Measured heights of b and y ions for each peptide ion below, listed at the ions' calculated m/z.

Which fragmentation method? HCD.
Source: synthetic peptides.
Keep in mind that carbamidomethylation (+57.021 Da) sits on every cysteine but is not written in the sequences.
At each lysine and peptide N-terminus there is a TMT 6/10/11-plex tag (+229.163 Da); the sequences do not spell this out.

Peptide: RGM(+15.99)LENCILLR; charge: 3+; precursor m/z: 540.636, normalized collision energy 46
175.119 | 999 <y1>
193.639 | 100 <b1²⁺>
222.150 | 110 <b2²⁺>
288.203 | 240 <y2>
295.668 | 20 <b3²⁺>
352.210 | 20 <b4²⁺>
386.271 | 50 <b1>
401.287 | 500 <y3>
416.731 | 50 <b5²⁺>
443.293 | 30 <b2>
473.753 | 110 <b6²⁺>
514.371 | 250 <y4>
553.768 | 70 <b7²⁺>
674.402 | 230 <y5>
788.445 | 220 <y6>
832.455 | 10 <b5>
917.487 | 110 <y7>
946.498 | 10 <b6>
1030.571 | 60 <y8>

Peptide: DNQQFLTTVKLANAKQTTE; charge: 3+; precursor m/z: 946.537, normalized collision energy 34
345.197 | 999 <b1>
459.240 | 270 <b2>
587.299 | 380 <b3>
715.357 | 629 <b4>
781.469 | 270 <y10²⁺>
817.469 | 739 <b10²⁺>
831.004 | 140 <y11²⁺>
835.472 | 350 <y5>
862.426 | 589 <b5>
874.011 | 470 <b11²⁺>
881.527 | 200 <y12²⁺>
906.509 | 250 <y6>
909.530 | 310 <b12²⁺>
932.051 | 170 <y13²⁺>
966.551 | 280 <b13²⁺>
975.510 | 370 <b6>
988.593 | 200 <y14²⁺>
1002.070 | 130 <b14²⁺>
1020.552 | 310 <y7>
1062.127 | 170 <y15²⁺>
1076.557 | 180 <b7>
1091.589 | 440 <y8>
1126.157 | 90 <y16²⁺>
1177.605 | 100 <b8>
1204.673 | 340 <y9>
1247.208 | 110 <y18²⁺>
1276.673 | 100 <b9>
1561.931 | 130 <y10>

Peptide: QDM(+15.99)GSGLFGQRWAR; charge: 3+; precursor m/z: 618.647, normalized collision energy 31
120.081 | 500 <F immonium>
175.119 | 749 <y1>
473.256 | 999 <b2>
617.826 | 250 <y11²⁺>
691.343 | 500 <y12²⁺>
821.366 | 500 <b6>
840.412 | 250 <b13²⁺>
934.450 | 250 <b7>

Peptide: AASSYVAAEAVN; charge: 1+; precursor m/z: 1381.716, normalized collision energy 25
301.207 | 60 <b1>
372.244 | 100 <b2>
459.276 | 90 <b3>
546.308 | 130 <b4>
574.283 | 10 <y6>
709.372 | 370 <b5>
808.440 | 839 <b6>
879.477 | 699 <b7>
950.514 | 599 <b8>
1079.557 | 829 <b9>
1081.516 | 10 <y11>
1150.594 | 859 <b10>
1249.663 | 999 <b11>

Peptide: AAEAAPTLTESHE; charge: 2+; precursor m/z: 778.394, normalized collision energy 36
285.119 | 500 <y2>
301.207 | 90 <b1>
372.151 | 250 <y3>
372.244 | 90 <b2>
501.194 | 60 <y4>
501.287 | 260 <b3>
572.324 | 410 <b4>
602.242 | 120 <y5>
643.361 | 999 <b5>
740.414 | 60 <b6>
841.462 | 250 <b7>
913.426 | 70 <y8>
954.546 | 110 <b8>
1055.593 | 70 <b9>
1184.636 | 100 <b10>
1271.668 | 80 <b11>

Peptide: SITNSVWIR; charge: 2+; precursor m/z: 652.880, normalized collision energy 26
175.119 | 999 <y1>
288.203 | 50 <y2>
317.202 | 320 <b1>
430.286 | 200 <b2>
474.282 | 80 <y3>
531.334 | 130 <b3>
573.351 | 50 <y4>
645.377 | 200 <b4>
660.383 | 150 <y5>
732.409 | 270 <b5>
831.477 | 939 <b6>
875.473 | 330 <y7>
988.557 | 320 <y8>
1017.557 | 699 <b7>
1130.641 | 490 <b8>

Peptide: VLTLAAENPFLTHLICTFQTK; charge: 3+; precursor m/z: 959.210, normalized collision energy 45
329.239 | 529 <b1>
376.276 | 330 <y1>
442.323 | 430 <b2>
477.323 | 290 <y2>
543.370 | 679 <b3>
605.382 | 130 <y3>
656.454 | 729 <b4>
727.492 | 999 <b5>
752.450 | 100 <y4>
798.529 | 549 <b6>
853.498 | 90 <y5>
927.571 | 509 <b7>
1013.529 | 100 <y6>
1041.614 | 500 <b8>
1126.613 | 70 <y7>
1239.697 | 20 <y8>
1285.735 | 20 <b10>

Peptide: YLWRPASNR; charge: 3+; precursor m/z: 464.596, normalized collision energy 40
175.119 | 529 <y1>
272.646 | 70 <y5²⁺>
289.162 | 50 <y2>
350.696 | 30 <y6²⁺>
376.194 | 120 <y3>
393.234 | 679 <b1>
424.753 | 120 <b4²⁺>
443.736 | 30 <y7²⁺>
447.231 | 220 <y4>
500.278 | 80 <y8²⁺>
506.318 | 599 <b2>
508.798 | 50 <b6²⁺>
544.284 | 999 <y5>
552.314 | 50 <b7²⁺>
609.335 | 90 <b8²⁺>
692.397 | 140 <b3>
999.548 | 10 <y8>

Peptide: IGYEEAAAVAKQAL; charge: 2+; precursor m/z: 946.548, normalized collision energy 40
132.102 | 40 <y1>
331.198 | 30 <y3>
343.254 | 999 <b1>
400.276 | 849 <b2>
536.340 | 70 <y9²⁺>
563.339 | 500 <b3>
665.382 | 50 <y11²⁺>
688.456 | 490 <y4>
692.382 | 599 <b4>
759.493 | 529 <y5>
781.453 | 280 <b11²⁺>
821.424 | 809 <b5>
845.482 | 180 <b12²⁺>
858.561 | 230 <y6>
881.001 | 20 <b13²⁺>
892.461 | 669 <b6>
929.598 | 180 <y7>
963.498 | 879 <b7>
1000.635 | 140 <y8>
1034.536 | 809 <b8>
1071.672 | 100 <y9>
1133.604 | 380 <b9>
1200.715 | 50 <y10>
1204.641 | 210 <b10>
1329.758 | 30 <y11>
1549.842 | 60 <y13>

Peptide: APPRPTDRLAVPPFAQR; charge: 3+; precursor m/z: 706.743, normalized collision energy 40
175.119 | 999 <y1>
301.207 | 649 <b1>
303.178 | 50 <y2>
309.672 | 50 <y5²⁺>
326.211 | 130 <b4²⁺>
358.198 | 80 <y6²⁺>
374.215 | 90 <y3>
398.260 | 110 <b2>
482.774 | 320 <b7²⁺>
521.283 | 60 <y4>
560.825 | 60 <b8²⁺>
577.843 | 230 <y10²⁺>
617.367 | 20 <b9²⁺>
618.336 | 160 <y5>
652.885 | 70 <b10²⁺>
702.420 | 60 <b11²⁺>
715.389 | 599 <y6>
734.407 | 80 <y13²⁺>
814.457 | 100 <y7>
873.007 | 40 <b14²⁺>
885.494 | 130 <y8>
964.541 | 120 <b7>
998.578 | 180 <y9>
1154.679 | 40 <y10>

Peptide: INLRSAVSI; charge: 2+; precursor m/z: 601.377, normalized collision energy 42
132.102 | 476 <y1>
219.134 | 939 <y2>
343.254 | 868 <b1>
363.745 | 725 <b4²⁺>
407.261 | 285 <b5²⁺>
442.779 | 571 <b6²⁺>
457.297 | 999 <b2>
492.314 | 380 <b7²⁺>
535.830 | 606 <b8²⁺>
570.381 | 725 <b3>
632.373 | 202 <y6>
745.457 | 155 <y7>
813.514 | 59 <b5>
859.500 | 654 <y8>
884.552 | 119 <b6>